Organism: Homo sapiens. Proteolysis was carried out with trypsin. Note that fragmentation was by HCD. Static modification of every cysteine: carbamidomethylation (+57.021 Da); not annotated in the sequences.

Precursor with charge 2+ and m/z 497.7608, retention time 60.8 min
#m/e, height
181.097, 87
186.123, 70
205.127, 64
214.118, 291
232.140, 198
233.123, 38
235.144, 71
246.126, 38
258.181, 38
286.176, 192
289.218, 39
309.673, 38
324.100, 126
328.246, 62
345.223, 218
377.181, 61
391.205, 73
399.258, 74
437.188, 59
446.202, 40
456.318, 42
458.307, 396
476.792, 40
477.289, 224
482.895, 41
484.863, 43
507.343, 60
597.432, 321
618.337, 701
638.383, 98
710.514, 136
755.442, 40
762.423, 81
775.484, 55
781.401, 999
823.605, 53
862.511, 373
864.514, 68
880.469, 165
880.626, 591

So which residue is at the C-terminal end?
It is arginine (R).

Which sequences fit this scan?
[+43.0058]-AVYCIIGR
Assignment confidence: secure, 99%
Lower-ranked matches: n/a

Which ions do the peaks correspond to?
781.40 [y6], 618.34 [y5], 458.31 [y4], 214.12 [b2], 345.22 [y3], 232.14 [y2], 880.47 [y7], 324.10 [int YC], 391.21 [y6²⁺], 186.12 [a2], 377.18 [b3], 309.67 [y5²⁺]

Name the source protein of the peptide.
Nuclear pore complex protein Nup93 (NUP93, Q8N1F7), residues 389 to 396.

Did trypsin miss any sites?
It has none.